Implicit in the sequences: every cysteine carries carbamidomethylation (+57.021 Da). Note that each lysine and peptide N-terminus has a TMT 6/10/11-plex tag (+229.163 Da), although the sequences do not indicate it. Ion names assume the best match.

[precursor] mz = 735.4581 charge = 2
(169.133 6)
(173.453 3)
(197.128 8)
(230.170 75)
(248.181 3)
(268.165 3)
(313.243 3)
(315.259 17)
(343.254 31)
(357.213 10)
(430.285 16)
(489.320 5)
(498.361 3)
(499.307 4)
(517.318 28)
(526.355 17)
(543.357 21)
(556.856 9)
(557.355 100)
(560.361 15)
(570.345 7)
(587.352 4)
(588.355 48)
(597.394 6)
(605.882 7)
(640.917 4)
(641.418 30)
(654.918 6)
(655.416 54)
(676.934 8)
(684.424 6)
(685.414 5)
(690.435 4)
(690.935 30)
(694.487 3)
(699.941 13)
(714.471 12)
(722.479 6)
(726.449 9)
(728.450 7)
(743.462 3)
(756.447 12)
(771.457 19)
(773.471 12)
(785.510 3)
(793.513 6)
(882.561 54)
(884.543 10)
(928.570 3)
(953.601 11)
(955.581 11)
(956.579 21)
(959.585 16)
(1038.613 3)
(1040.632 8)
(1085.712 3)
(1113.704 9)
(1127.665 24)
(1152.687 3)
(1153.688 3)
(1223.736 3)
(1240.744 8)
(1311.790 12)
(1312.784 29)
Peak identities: b(7)^2+ 557.355; cleaved tag 230.170; y(7) 882.561; b(9)^2+ 655.416; b(4) 588.355; b(1) 343.254; b(10)^2+ 690.935; b(3) 517.318; y(10) 1127.665; a(1) 315.259; internal PAK 526.355; b(2) 430.285; a(4) 560.361; y(5) 714.471; b(6) 756.447; y(8) 953.601; y(4) 357.213; parent-H2O^2+ 726.449; b(7) 1113.704; y(9) 1040.632; internal PV 197.128; b(8)^2+ 605.882; b(4)-H2O 570.345; a(6) 728.450; internal PAKPVA 793.513; internal APAK 597.394; internal PAKPV 722.479; internal PV-CO 169.133; a(3) 489.320; b(5) 685.414; b(3)-H2O 499.307; y(6) 785.510; internal PVA 268.165; a(7) 1085.712
Sequences that fit: {"LSSAPAKPVAA": 0.99}
Modifications: only the fixed ones
Chemical formula: C61[13C]8H118N14[15N]2O18
Calculated mass: 1468.9019 Da
Precursor error: -0.2 ppm
Matched intensity: 70%
Backbone bonds with an ion: 10 of 10
Observed mass: 1468.902 Da

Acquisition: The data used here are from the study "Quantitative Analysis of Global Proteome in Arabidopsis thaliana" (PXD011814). The biological material was derived from Arabidopsis thaliana. Experimental condition: material: seedling. The sample was digested using trypsin. Instrument: Q Exactive (fragmentation by HCD).